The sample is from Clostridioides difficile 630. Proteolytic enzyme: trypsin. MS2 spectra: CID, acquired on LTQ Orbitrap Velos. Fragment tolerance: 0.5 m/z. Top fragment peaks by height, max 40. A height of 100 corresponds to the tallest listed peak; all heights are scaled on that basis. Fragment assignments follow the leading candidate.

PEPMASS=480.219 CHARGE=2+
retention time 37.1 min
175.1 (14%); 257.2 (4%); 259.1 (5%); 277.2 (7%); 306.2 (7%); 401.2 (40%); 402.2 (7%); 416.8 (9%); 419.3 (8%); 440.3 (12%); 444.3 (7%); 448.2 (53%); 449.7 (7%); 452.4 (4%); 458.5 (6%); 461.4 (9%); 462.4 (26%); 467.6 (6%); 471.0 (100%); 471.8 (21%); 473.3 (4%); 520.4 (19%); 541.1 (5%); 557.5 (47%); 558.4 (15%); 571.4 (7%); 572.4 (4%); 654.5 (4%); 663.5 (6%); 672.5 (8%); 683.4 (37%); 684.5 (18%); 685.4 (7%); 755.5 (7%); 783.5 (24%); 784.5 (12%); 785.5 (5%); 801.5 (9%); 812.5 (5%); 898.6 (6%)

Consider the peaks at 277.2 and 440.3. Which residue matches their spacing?
Observed difference: 163.1. Matching residue: tyrosine (Y). Residue mass: 163.1.

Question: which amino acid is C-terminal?
R, arginine.

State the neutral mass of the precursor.
That works out to 958.423 Da: (m/z − 1.00728) × 2.

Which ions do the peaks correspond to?
y1+ = 175.1; b2-H2O+ = 259.1; b2+ = 277.2; y2+ = 306.2; y3-H2O+ = 401.2; y3+ = 419.3; b3+ = 440.3; precursor-H2O++ = 471.0; y4+ = 520.4; b5+ = 654.5; y5+ = 683.4; y5+ isotope = 684.5; y6+ = 812.5

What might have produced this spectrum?
M[+15.9949]EYTLMR (near certain)

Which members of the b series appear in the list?
b2, b3 and b5.